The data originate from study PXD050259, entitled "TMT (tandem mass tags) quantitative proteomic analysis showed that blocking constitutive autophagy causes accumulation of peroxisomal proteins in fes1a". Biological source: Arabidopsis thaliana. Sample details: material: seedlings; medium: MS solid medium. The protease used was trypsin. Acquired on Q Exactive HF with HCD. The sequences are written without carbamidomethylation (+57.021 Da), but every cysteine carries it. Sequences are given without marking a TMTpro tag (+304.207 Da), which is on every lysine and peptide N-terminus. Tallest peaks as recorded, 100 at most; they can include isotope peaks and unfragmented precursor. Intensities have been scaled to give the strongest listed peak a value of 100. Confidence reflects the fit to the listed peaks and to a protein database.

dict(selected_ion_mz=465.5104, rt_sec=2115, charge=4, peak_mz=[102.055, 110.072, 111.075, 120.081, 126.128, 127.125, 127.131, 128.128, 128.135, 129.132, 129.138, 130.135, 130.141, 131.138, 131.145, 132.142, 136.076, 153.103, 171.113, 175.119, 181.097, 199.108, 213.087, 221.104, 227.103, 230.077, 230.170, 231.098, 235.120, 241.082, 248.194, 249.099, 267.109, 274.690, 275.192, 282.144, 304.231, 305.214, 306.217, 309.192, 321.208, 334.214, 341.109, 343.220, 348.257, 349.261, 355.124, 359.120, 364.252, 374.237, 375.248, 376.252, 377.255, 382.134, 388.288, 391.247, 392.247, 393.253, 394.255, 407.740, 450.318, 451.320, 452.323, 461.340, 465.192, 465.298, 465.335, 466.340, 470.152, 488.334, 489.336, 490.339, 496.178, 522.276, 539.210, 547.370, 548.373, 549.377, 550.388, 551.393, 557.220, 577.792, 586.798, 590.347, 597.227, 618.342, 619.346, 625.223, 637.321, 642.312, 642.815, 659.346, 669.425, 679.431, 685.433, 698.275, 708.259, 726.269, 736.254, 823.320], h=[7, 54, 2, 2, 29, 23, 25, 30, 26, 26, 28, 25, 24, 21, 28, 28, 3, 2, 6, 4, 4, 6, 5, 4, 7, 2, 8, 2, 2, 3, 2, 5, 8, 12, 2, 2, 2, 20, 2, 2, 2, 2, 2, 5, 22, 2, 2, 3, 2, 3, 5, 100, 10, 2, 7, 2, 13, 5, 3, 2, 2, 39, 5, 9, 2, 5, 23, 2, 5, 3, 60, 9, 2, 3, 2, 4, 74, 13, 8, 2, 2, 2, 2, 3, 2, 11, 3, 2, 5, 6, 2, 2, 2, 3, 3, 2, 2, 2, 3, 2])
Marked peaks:
ion	m/z
b1	376.252
y2	548.373
b2	489.336
Imm-H	110.072
y1	451.320
tag reporter	128.128
tag reporter	126.128
tag reporter	131.145
tag reporter	132.142
tag reporter	129.138
tag reporter	128.135
tag reporter	129.132
tag reporter	127.131
tag reporter	130.135
tag reporter	130.141
tag reporter	127.125
a1	348.257
tag reporter	131.138
tag ion	305.214
y2+i	549.377
y2^2	274.690
b1+i	377.255
a2	461.340
b2+i	490.339
int(EH)	267.109
Imm-E	102.055
int(PT)	199.108
int(PT-CO)	171.113
y1+i	452.323
y3^2	343.220
y8^2	637.321
int(EH-H2O)	249.099
int(TE-H2O)	213.087
int(PT-H2O)	181.097
y3	685.433
y6^2	522.276
int(END)	359.120
Imm-H+i	111.075
int(END-H2O)	341.109
a1+i	349.261
int(NDEH)	496.178
int(PTEND)	557.220
y7^2	586.798
y2^2+i	275.192
int(TE)	231.098
b4-H2O	669.425
int(ND)	230.077
y4^2	407.740
y7-H2O^2	577.792
int(HP)	235.120
tag ion+i	306.217
int(DEH)	382.134
Putative peptide: ALPTENDEHPK - 0.99
Modified residues: only the fixed ones; Molecular formula: C69[13C]14H133N17[15N]4O26; Explained intensity: 81%; Cleavages seen: 9 of 10; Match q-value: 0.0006; Observed mass: 1858.012 Da